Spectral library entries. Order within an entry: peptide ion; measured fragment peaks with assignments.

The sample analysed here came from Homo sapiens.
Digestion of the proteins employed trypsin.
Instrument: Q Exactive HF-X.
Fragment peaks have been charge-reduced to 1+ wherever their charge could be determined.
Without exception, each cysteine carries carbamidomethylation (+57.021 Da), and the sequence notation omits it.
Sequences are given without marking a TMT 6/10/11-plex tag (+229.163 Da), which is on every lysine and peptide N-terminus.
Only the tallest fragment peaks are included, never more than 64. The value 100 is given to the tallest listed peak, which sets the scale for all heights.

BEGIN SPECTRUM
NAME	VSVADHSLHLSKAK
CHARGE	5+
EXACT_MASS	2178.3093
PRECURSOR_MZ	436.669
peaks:
104.053  4; 110.072  86 <imm. H>; 173.129  3
208.147  5; 223.156  5 <internal-LH-CO>; 225.099  10 <internal-HS>
230.171  47 <cleaved tag>; 236.067  3; 251.151  8 <internal-LH>
253.094  12 <internal-DH>; 290.162  3; 301.245  9 <a1>
306.121  3; 320.172  4 <internal-HSL-H2O>; 322.115  4 <internal-DHS-H2O>
324.131  5 <internal-ADH>; 329.240  29 <b1>; 338.183  8 <internal-HSL>
340.126  4 <internal-DHS>; 376.277  25 <y1>; 388.277  6 <a2>
393.152  4; 398.261  9 <b2-H2O>; 411.164  3 <internal-ADHS>
416.272  66 <b2>; 487.345  10 <a3>; 497.328  4 <b3-H2O>
515.340  21 <b3>; 586.378  6 <b4>; 701.405  21 <b5>
734.479  6; 736.489  4; 737.487  8
797.522  3; 804.573  19 <y3>; 810.468  5 <a6>
838.463  12 <b6>; 847.564  4; 850.571  6
879.491  4; 891.606  100 <y4>; 897.501  5 <a7>
907.485  24 <b7-H2O>; 925.496  21 <b7>; 987.631  3
1004.689  60 <y5>; 1020.569  6 <b8-H2O>; 1141.749  39 <y6>
1147.643  3; 1151.754  10; 1154.767  4
1186.746  3; 1201.735  3; 1254.832  15 <y7>
1308.882  34; 1323.865  3 <y8-H2O>; 1341.865  19 <y8>
1358.864  34; 1460.914  8 <y9-H2O>; 1478.925  11 <y9>
1489.903  5; 1593.954  4 <y10>; 1646.977  4 <y11-H2O>
1664.987  3 <y11>
END SPECTRUM
Confidence: 0.99